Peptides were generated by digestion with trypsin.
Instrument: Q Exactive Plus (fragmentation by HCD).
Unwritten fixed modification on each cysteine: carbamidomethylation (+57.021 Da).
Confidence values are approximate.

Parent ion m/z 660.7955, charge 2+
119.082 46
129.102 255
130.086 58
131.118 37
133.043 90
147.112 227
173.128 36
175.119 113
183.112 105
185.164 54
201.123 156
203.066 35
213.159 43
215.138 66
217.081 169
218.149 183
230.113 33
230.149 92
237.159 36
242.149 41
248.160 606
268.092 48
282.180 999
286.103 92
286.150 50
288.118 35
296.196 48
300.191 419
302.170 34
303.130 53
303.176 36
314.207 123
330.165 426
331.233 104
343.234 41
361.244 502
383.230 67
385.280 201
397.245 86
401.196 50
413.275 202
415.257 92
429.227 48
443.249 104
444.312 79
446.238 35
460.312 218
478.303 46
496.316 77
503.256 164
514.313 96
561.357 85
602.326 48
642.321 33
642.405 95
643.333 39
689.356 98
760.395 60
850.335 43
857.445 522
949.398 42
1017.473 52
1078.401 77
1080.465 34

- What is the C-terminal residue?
  Arginine, written R.

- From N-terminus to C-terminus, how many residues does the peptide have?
  It contains 13 residues.

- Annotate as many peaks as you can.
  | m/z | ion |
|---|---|
| 175.119 | y1+ +R |
| 446.238 | y4+ +PSS |
| 503.256 | y5+ +G |
| 602.326 | y6+ +V |
| 689.356 | y7+ +S |
| 760.395 | y8+ +A |
| 857.445 | y9+ +P |
| 429.227 | y9++ |
| 1017.473 | y10+ +C |
| 203.066 | b2+ +DS |
| 286.103 | b3-H2O+ |
| 133.043 | imm. C(cam) |

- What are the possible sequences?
  1) DSTCPASVGPSSR [very strong]

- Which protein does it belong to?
  BTB/POZ domain-containing protein 8 (Btbd8, D3YUB6), residues 706 to 718.

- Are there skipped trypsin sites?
  No.

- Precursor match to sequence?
  The m/z calculates to 660.7961, so the error is -0.9 ppm.

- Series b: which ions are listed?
  b2.